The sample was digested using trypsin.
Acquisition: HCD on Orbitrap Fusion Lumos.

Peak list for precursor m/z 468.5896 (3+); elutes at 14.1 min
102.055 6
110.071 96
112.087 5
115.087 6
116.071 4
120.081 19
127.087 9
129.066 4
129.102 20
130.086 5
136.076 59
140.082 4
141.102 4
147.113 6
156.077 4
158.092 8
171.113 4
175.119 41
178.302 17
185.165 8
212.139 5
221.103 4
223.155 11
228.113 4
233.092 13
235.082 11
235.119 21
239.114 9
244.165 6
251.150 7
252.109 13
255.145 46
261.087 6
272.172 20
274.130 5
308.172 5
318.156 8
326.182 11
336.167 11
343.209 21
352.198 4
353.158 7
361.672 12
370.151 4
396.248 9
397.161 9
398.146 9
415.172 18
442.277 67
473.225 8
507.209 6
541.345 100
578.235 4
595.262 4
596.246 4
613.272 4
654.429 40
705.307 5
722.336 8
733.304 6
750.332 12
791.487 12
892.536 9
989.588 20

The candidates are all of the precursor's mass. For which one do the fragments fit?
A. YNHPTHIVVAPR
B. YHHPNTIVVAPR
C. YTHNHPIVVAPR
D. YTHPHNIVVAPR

Answer: A

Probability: 99%
Annotation: [(541.345, "y5+"), (110.071, "imm(H)"), (442.277, "y4+"), (136.076, "imm(Y)"), (255.145, "y2-NH3+"), (175.119, "y1+"), (654.429, "y6+"), (235.119, "int(HP)"), (343.209, "y3+"), (272.172, "y2+"), (989.588, "y9+"), (415.172, "b3+"), (252.109, "int(NH)"), (750.332, "b6+"), (791.487, "y7+"), (326.182, "y3-NH3+"), (223.155, "int(HI-CO)"), (336.167, "int(HPT)"), (396.248, "y7++"), (892.536, "y8+"), (398.146, "b3-NH3+"), (397.161, "b3-H2O+"), (239.114, "int(TH)"), (318.156, "int(HPT-H2O)"), (158.092, "y1-NH3+"), (722.336, "a6+"), (473.225, "int(HPTH)"), (251.150, "int(HI)"), (261.087, "b2-NH3+"), (733.304, "b6-NH3+"), (112.087, "imm(R-NH3)"), (613.272, "b5+"), (352.198, "int(THI)"), (221.103, "int(TH-H2O)"), (595.262, "b5-H2O+"), (596.246, "b5-NH3+"), (171.113, "int(VA)")]